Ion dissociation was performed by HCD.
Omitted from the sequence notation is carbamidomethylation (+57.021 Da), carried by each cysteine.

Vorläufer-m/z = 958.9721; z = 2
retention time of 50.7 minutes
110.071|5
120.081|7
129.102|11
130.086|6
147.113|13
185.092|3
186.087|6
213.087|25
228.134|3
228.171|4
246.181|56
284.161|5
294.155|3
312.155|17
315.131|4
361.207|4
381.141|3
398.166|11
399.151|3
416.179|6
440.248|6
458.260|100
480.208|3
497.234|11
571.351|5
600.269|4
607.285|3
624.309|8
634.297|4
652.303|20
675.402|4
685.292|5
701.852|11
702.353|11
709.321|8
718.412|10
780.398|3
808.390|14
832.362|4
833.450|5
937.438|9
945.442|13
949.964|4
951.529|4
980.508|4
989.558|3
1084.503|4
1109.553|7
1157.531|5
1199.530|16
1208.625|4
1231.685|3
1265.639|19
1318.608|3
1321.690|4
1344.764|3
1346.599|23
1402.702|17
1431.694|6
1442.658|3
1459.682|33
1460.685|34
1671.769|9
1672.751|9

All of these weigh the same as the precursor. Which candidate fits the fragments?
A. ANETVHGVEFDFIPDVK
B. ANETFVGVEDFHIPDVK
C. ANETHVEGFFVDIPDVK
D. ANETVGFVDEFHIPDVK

Chosen: A (ANETVHGVEFDFIPDVK). The b and y ion matches total 24 for A, 11 for B, 13 for C and 13 for D.

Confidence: firm, 99%
Ion assignments: 458.26: y4+; 246.18: y2+; 1460.69: b13+ M+1; 1459.68: b13+; 213.09: int. PD; 1346.60: b12+; 652.30: b6+; 1265.64: y11+; 312.16: int. PDV; 1402.70: y12+; 1199.53: b11+; 808.39: b8+; 147.11: y1+; 702.35: y12++ M+1; 398.17: b4-H2O+; 129.10: y1-H2O+; 701.85: y12++; 497.23: b5-H2O+; 718.41: y6+; 937.44: b9+; 1671.77: b15+; 624.31: a6+; 709.32: b7+; 1109.55: y9+; 120.08: immonium F; 1431.69: a13+; 416.18: b4+; 186.09: b2+; 440.25: y4-H2O+; 130.09: y1-NH3+; 110.07: immonium H; 600.27: b11++; 361.21: y3+; 228.17: y2-H2O+; 1084.50: b10+; 980.51: y8+; 634.30: b6-H2O+; 1208.63: y10+; 949.96: precursor-H2O++; 315.13: b3+; 399.15: b4-NH3+; 1318.61: a12+; 780.40: a8+; 294.16: int. VHG; 1442.66: b13-NH3+; 185.09: int. PD-CO